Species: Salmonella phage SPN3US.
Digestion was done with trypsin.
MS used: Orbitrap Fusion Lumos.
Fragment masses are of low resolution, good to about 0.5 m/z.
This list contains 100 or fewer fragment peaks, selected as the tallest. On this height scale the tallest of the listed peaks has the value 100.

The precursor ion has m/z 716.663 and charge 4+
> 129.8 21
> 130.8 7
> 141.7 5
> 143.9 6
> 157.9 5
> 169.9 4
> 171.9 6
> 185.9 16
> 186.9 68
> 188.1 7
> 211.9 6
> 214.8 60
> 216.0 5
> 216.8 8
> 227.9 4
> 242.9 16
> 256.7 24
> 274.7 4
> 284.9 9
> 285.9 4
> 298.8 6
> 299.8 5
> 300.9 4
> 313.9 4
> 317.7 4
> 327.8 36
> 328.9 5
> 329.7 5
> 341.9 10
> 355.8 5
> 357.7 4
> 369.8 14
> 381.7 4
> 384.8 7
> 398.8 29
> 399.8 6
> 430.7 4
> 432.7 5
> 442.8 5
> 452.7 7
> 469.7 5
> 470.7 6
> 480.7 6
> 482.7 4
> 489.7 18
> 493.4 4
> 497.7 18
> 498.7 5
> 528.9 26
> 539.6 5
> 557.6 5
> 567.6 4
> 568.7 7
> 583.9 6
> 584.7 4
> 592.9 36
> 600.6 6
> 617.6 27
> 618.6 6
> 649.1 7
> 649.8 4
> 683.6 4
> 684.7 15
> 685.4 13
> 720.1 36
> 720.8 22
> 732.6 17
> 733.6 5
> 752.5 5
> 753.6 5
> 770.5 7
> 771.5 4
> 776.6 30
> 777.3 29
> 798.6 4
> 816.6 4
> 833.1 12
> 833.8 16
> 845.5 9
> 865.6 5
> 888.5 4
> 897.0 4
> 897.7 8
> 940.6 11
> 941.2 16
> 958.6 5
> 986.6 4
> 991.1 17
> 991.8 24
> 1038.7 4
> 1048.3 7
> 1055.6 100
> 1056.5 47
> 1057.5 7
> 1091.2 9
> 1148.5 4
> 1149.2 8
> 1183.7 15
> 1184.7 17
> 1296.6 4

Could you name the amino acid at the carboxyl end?
Arginine, i.e. R.

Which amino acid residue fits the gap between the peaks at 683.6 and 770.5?
Delta = 86.9; match: serine (S) (residue mass 87.0).

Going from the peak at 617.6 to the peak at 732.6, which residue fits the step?
The two peaks differ by 115.0; this matches aspartate (D), residue mass 115.0.

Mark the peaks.
489.7 (y5), 617.6 (y6), 732.6 (y7), 845.5 (y8), 958.6 (y9), 1055.6 (y10), 1183.7 (y11), 684.7 (y13++), 720.1 (y14++), 776.6 (y15++), 833.1 (y16++), 991.1 (y19++), 1091.2 (y21++), 497.7 (b5), 568.7 (b6), 284.9 (b6++), 683.6 (b7), 770.5 (b8), 752.5 (b8-H2O), 940.6 (y18++ or y9-H2O), 498.7 (b5 13C), 618.6 (y6 13C), 733.6 (y7 13C), 771.5 (b8 13C), 1056.5 (y10 13C)

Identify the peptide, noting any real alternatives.
NVIAVADSLTSQLLAALKPLIDQGGLSR (prob. 0.99)